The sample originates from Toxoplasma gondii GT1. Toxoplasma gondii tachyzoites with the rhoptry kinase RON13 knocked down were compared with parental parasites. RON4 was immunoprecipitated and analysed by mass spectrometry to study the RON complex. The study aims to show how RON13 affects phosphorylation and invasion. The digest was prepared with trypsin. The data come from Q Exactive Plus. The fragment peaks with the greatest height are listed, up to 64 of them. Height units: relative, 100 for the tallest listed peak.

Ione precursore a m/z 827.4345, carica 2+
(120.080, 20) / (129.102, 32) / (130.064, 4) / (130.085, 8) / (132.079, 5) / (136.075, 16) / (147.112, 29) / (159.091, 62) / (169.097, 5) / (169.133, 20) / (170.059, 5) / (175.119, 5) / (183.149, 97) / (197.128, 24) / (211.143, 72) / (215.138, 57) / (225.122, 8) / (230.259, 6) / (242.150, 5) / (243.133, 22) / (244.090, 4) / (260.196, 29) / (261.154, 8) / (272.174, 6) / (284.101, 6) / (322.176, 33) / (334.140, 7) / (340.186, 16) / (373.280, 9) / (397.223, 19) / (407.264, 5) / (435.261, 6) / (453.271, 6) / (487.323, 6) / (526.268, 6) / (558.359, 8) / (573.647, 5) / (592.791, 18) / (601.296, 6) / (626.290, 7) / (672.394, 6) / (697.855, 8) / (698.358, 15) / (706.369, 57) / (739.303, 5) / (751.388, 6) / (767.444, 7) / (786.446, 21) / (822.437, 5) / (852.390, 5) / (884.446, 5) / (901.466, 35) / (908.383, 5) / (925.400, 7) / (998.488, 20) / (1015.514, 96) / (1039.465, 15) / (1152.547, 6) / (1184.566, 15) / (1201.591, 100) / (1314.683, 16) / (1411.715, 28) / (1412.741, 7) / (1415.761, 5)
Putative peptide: ELPLWNDNNANLLK
Estimated confidence: almost certain
Competing matches: none in contention
Mods: none
Chemical formula: C74H116N20O23
Precursor mass error: +1.3 ppm
Precursor neutral mass: 1652.854 Da
Residues the ladder does not order: E1-L2
Fragment ions: y1-H2O at 129.102; y1-NH3 at 130.085; y1 at 147.112; imm(W) at 159.091; int(LP-CO) at 183.149; int(LP) at 211.143; a2 at 215.138; b2-H2O at 225.122; b2 at 243.133; y2 at 260.196; b3-H2O at 322.176; b3 at 340.186; y3 at 373.280; int(PLW) at 397.223; b4-H2O at 435.261; b4 at 453.271; y4 at 487.323; y5 at 558.359; y10-NH3++ at 592.791; y10++ at 601.296; int(PLWND) at 626.290; y6 at 672.394; y12-NH3++ at 697.855; y12++ at 706.369; y7 at 786.446; y8-NH3 at 884.446; y8 at 901.466; y9-NH3 at 998.488; y9 at 1015.514; y10-NH3 at 1184.566; y10 at 1201.591; y11 at 1314.683; y12 at 1411.715